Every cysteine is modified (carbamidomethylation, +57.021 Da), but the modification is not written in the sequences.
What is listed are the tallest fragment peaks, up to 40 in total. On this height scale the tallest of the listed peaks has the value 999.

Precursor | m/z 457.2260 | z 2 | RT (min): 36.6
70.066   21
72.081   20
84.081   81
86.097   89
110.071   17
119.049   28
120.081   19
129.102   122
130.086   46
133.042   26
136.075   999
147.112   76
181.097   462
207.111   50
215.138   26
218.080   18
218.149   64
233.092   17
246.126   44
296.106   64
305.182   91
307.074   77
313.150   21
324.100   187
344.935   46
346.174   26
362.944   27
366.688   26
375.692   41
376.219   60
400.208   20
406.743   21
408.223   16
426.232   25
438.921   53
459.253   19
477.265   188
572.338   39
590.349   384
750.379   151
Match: YCLTASAK (near certain, 99%)
Modifications: only the fixed ones | Elemental formula: C39H64N10O13S | Calculated monoisotopic mass: 912.4375 Da | Precursor mass error: -0.1 ppm | Intensity explained: 73% | Bonds covered: 7 of 7 | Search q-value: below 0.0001 | From protein: serine-type D-Ala-D-Ala carboxypeptidase (BATR1942_10020, A0ABM5LYH5) | Protein positions: 239-246 | Residues whose order the peaks leave open: none
Ion assignments:
136.075 → imm(Y)
590.349 → y6
477.265 → y5
324.100 → b2
750.379 → y7
129.102 → y1-H2O
305.182 → y3
86.097 → imm(L/I)
84.081 → imm(K-NH3)
147.112 → y1
296.106 → a2
218.149 → y2
376.219 → y4
130.086 → y1-NH3
375.692 → y7²⁺
572.338 → y6-H2O
133.042 → imm(C(cam))
215.138 → int LT
366.688 → y7-H2O²⁺
459.253 → y5-H2O

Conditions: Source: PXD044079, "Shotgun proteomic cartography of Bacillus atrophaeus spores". The material is from Bacillus atrophaeus ATCC 9372. Sample details: strain: ATCC 9372; material: spores; extract: SDS-PAGE single band, trypsin digest. Proteins were cut into peptides with trypsin. Spectra from Q Exactive HF.